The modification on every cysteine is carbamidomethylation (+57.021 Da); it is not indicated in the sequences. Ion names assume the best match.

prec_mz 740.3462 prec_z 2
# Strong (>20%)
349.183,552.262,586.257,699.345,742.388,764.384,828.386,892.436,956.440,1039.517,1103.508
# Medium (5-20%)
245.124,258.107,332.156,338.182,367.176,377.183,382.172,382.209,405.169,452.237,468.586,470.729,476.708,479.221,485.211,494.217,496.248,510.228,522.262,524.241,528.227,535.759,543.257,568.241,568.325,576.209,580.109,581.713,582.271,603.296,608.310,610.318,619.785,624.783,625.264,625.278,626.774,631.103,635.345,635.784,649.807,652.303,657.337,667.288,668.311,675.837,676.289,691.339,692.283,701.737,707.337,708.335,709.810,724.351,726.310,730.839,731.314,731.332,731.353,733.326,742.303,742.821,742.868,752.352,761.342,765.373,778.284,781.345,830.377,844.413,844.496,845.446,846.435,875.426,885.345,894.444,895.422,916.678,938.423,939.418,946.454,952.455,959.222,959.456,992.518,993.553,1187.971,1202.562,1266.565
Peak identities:
mz,ion
258.11,int(QE)
338.18,y2
349.18,a4
377.18,b4
382.17,int(AYF)
485.21,y3
496.25,a5
510.23,int(AYFQ)
522.26,y4-64
524.24,b5
543.26,y8-18^2
552.26,y8^2
568.24,y4-18
586.26,y4
624.78,y9-18^2
625.28,y9-17^2
635.35,y5-64
652.30,b6
699.35,y5
731.35,precursor-18^2
764.38,y6-64
781.35,b7
828.39,y6
894.44,b8
938.42,y7-18
939.42,y7-17
956.44,y7
1039.52,y8-64
1103.51,y8
1266.57,y9
Putative peptide: AAAYFQELTM[+15.9949]YR [0.99]
Modifications: oxidation on M10; Theoretical neutral mass: 1478.6864 Da; Intensity explained: 55%; Bonds covered: 8 of 11; Precursor neutral mass: 1478.678 Da; Specificity: one end was not made by the enzyme

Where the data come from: Sample conditions: organism: Macaca fascicularis; material: sperm. For digestion, trypsin was used. Acquisition was done on timsTOF Pro.